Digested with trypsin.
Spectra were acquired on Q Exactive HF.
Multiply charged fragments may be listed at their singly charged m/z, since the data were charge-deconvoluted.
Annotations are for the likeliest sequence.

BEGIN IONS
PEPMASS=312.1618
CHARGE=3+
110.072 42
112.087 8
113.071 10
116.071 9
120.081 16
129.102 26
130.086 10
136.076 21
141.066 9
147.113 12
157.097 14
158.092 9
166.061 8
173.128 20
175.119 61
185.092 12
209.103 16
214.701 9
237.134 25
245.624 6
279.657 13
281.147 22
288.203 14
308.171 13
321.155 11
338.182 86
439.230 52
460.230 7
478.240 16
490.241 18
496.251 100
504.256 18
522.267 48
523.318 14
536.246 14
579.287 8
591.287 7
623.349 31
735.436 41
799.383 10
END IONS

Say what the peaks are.
y_1+ 175.12
y_2+ 338.18
y_3+ 439.23
b_2+ 237.13
b_3+ 308.17
b_5+ 496.25
y_1-NH3+ 158.09
y_2-NH3+ 321.16
b_5-H2O+ 478.24
b_6-H2O+ 579.29
int. HA 209.10
immonium H 110.07
immonium R-NH3 112.09
immonium Y 136.08

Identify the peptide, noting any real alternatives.
VHATSTYR
Match probability: 0.95
Other candidates: nothing close

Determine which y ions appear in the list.
y1, y2 and y3.